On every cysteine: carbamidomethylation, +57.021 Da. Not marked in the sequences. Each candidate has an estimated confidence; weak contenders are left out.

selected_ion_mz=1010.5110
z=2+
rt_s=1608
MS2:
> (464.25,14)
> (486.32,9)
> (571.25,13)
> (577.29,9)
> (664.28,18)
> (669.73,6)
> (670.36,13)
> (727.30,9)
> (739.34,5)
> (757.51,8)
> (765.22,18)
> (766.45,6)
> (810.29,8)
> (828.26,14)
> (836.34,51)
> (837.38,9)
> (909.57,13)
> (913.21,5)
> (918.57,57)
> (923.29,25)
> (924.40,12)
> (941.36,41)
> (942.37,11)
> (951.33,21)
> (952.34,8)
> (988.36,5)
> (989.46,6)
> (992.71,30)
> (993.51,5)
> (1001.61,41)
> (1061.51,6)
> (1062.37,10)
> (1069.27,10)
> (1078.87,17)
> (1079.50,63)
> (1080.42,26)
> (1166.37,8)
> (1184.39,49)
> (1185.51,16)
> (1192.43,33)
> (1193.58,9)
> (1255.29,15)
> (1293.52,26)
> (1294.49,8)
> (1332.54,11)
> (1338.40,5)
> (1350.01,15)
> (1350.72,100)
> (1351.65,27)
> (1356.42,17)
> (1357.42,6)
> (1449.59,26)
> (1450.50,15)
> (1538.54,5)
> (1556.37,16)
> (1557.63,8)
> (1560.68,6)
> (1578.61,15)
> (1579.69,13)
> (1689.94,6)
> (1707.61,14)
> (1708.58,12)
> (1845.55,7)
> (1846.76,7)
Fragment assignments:
464.25	y3 +CER
577.29	y4 +L
664.28	y5 +S
765.22	y6 +T
836.34	y7 +A
951.33	y8 +D
1079.50	y9 +Q
1192.43	y10 +I
1293.52	y11 +T
1350.72	y12 +G
1449.59	y13 +V
1578.61	y14 +E
1707.61	y15 +E
918.57	y16++ +K
571.25	b5
670.36	b6 +V
727.30	b7 +G
828.26	b8 +T
941.36	b9 +I
1069.27	b10 +Q
1184.39	b11 +D
1255.29	b12 +A
1356.42	b13 +T
1845.55	b17
1061.51	y9-H2O
1062.37	y9-NH3
1332.54	y12-H2O
1560.68	y14-H2O
810.29	b8-H2O
1166.37	b11-H2O
1338.40	b13-H2O
1538.54	b15-H2O
923.29	b9-H2O or b17++
1001.61	prec-H2O++
837.38	y7 iso1
942.37	b9 iso1
952.34	y8 iso1
1080.42	y9 iso1
1185.51	b11 iso1
1193.58	y10 iso1
1294.49	y11 iso1
1351.65	y12 iso1
1357.42	b13 iso1
1450.50	y13 iso1
1579.69	y14 iso1
1708.58	y15 iso1
Possible peptides:
1) AIKEEVGTIQDATSLCER 99%
Explained intensity: 84% | Bonds covered: 15 of 17 | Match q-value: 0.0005 | From protein: Isoleucine--tRNA ligase (ileS, A0A2T5IR36) | Position in protein: 891-908 | Residues the ladder does not order: A1-I2, C16-E17

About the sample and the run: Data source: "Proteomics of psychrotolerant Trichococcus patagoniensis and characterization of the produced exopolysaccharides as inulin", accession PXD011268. Derived from Trichococcus patagoniensis. Conditions of this sample: strain: DSM 18806T; material: cells; treatment: growth at 30 °C; extract: French press lysate, in-gel tryptic digest; fraction: gel slice a. Proteins were cut into peptides with trypsin. MS instrument: LTQ Orbitrap | fragmentation: CID. The fragment scans are low resolution (about ±0.5 m/z).